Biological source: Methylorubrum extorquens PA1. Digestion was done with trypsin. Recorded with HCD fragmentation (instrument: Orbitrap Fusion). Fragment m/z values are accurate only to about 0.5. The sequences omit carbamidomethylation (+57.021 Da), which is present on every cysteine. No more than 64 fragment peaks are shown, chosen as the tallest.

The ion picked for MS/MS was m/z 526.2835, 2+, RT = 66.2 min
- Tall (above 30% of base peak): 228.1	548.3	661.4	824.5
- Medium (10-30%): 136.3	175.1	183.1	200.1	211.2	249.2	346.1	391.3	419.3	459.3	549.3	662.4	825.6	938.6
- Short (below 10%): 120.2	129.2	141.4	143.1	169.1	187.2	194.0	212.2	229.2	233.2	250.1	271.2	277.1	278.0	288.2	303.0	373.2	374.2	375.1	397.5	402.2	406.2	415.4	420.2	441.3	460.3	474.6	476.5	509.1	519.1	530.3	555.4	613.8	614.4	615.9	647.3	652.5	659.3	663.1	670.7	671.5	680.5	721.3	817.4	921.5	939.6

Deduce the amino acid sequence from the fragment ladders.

The precursor appears at m/z 526.2835 with charge 2+; its neutral mass is 1050.552 Da.

Take water plus a proton (19.018) as the start and read the y series from the C-terminus:
y1 175.1: +156.1 = R
y2 288.2: +113.1 = L/I
y3 419.3: +131.1 = M
y4 548.3: +129.0 = E
y5 661.4: +113.1 = L/I
y6 824.5: +163.1 = Y
y7 938.6: +114.1 = N
From the final y ion to the whole peptide (MH+): 113.0 = L/I

b series, N-terminal end first, starting from the mass of a proton (1.007):
b2 228.1: +227.1 = possibly A + R, or K/Q + V, or L/I + N (order not shown)
b3 391.3: +163.2 = Y

The peptide comes out as LNYIEMLR, calculated mass 1050.553 Da. Note that the steps do not separate L from I.

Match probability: 99%
Peak assignments:
mz,ion
548.3,y4
824.5,y6
228.1,b2
661.4,y5
211.2,b2-NH3
419.3,y3
391.3,b3
825.6,y6 isotope
938.6,y7
136.3,imm(Y)
662.4,y5 isotope
549.3,y4 isotope
175.1,y1
200.1,a2
374.2,b3-NH3
288.2,y2
530.3,y4-H2O
420.2,y3 isotope
921.5,y7-NH3
939.6,y7 isotope
402.2,y3-NH3
271.2,y2-NH3
375.1,b3-NH3 isotope
373.2,b3-H2O